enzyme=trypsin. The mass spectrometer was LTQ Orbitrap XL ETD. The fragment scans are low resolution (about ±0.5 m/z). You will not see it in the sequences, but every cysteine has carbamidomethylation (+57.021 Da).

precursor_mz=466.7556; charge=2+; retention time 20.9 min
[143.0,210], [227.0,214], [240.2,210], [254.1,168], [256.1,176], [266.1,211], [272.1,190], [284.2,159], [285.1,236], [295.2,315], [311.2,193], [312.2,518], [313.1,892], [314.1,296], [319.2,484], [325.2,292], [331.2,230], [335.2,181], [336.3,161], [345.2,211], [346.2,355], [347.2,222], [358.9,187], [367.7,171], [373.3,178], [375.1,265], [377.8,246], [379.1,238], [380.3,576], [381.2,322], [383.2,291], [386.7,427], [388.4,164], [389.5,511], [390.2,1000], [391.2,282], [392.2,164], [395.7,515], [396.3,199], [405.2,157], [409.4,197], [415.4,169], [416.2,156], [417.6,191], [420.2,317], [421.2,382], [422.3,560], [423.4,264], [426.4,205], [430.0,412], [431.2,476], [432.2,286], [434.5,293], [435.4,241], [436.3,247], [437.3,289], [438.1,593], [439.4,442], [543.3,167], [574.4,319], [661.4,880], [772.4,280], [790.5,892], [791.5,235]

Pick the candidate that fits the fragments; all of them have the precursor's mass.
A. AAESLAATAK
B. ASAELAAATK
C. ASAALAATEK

Candidate A.

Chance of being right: 0.99
Identified fragments:
143.0,b2
254.1,b3-H2O
272.1,b3
319.2,y3
331.2,a4 or y7++
373.3,y4-NH3
390.2,y4
391.2,y4 M+1
431.2,y9++
543.3,b6
574.4,y6
661.4,y7
772.4,y8-H2O
790.5,y8
791.5,y8 M+1